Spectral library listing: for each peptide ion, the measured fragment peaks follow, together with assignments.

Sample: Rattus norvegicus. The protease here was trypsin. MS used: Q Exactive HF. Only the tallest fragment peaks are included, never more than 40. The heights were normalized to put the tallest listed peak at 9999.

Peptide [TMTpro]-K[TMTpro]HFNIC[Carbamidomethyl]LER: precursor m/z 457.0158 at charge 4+
110.0712 | 5073 (imm H)
120.0807 | 8070 (imm F)
136.0757 | 1604
175.1189 | 2590 (y1)
246.1269 | 662
304.1616 | 704 (y2)
305.2144 | 1072 (intact tag)
324.0825 | 1120
342.0931 | 843
368.7600 | 656
379.0883 | 652
388.2892 | 689
397.0988 | 1676
417.2448 | 1824 (y3)
437.2898 | 907
451.3201 | 644
531.2883 | 793
560.2496 | 723 (y4-NH3)
562.3159 | 1075
576.3776 | 947
577.2761 | 5312 (y4)
644.3729 | 691
690.3602 | 3017 (y5)
700.3440 | 1047
709.5218 | 1302 (a1)
714.4397 | 1040
717.4496 | 723
737.5162 | 5214 (b1)
787.3762 | 712 (y6-NH3)
804.4030 | 3259 (y6)
815.3710 | 1057
846.5804 | 5458 (a2)
874.5750 | 9999 (b2)
951.4713 | 1470 (y7)
993.6495 | 1047 (a3)
1021.6441 | 1555 (b3)
1088.5311 | 1061 (y8)
1090.6653 | 755
1107.6913 | 1012 (a4)
1135.6847 | 4602 (b4)
Conf.: 99%

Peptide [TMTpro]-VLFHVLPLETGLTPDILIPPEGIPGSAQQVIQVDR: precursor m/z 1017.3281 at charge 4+
175.1187 | 308 (y1)
213.0867 | 732 (int(PD))
284.1238 | 272 (int(PEG))
298.1759 | 263
326.1708 | 659 (int(PDI))
369.2130 | 270 (int(GLTP))
381.1767 | 699 (int(PPEG))
439.2548 | 308 (int(PDIL))
466.2656 | 1304
494.2605 | 1459 (int(PPEGI))
664.4348 | 334 (b3)
694.3748 | 242
712.3870 | 251
801.4935 | 1000 (b4)
900.5616 | 1487 (b5)
1013.6459 | 3122 (b6)
1200.6321 | 257 (y11)
1223.7831 | 455 (b8)
1297.6854 | 5805 (y12)
1352.8254 | 1078 (b9)
1435.8625 | 514 (b10-H2O)
1453.8723 | 585 (b10)
1467.7898 | 395 (y14)
1492.8845 | 831 (b11-H2O)
1510.8940 | 2057 (b11)
1595.9835 | 659 (a12)
1616.8270 | 292
1623.9781 | 2868 (b12)
1681.0098 | 581
1693.8855 | 754 (y16)
1697.0317 | 267 (a13)
1707.0150 | 2478 (b13-H2O)
1725.0251 | 4362 (b13)
1772.9211 | 322 (y17-H2O)
1790.9374 | 9999 (y17)
1919.0955 | 427 (b15-H2O)
1937.1051 | 3003 (b15)
2022.1937 | 319 (a16)
2050.1890 | 1344 (b16)
2163.2739 | 844 (b17)
Conf.: 99%

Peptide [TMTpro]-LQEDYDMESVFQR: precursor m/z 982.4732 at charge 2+
120.0807 | 363 (imm F)
138.0549 | 377
175.1188 | 1045 (y1)
230.1701 | 542
233.1802 | 356
259.0924 | 362
305.2143 | 798 (intact tag)
323.2248 | 475
390.3034 | 674 (a1)
418.2983 | 1369 (b1)
546.3570 | 578 (b2)
636.3463 | 1468 (y5)
675.3997 | 373 (b3)
695.3353 | 554
790.4263 | 1159 (b4)
841.3895 | 879
896.4289 | 4123 (y7)
973.4671 | 342 (p-H2O²⁺)
997.4794 | 638
1011.4558 | 435 (y8)
1068.5166 | 1637 (b6)
1174.5195 | 3235 (y9)
1199.5562 | 342 (b7)
1289.5466 | 889 (y10)
1328.5999 | 517 (b8)
1397.6188 | 365 (b9-H2O)
1415.6309 | 359 (b9)
1418.5889 | 752 (y11)
1529.6228 | 434 (y12-NH3)
1546.6472 | 1064 (y12)
1659.7325 | 419
1731.7643 | 343
1734.7759 | 398
1785.7778 | 784
1788.7898 | 1196
1802.7997 | 5141
1806.8123 | 5722
1831.7986 | 448
1945.9091 | 388
1962.9320 | 9999
Conf.: 99%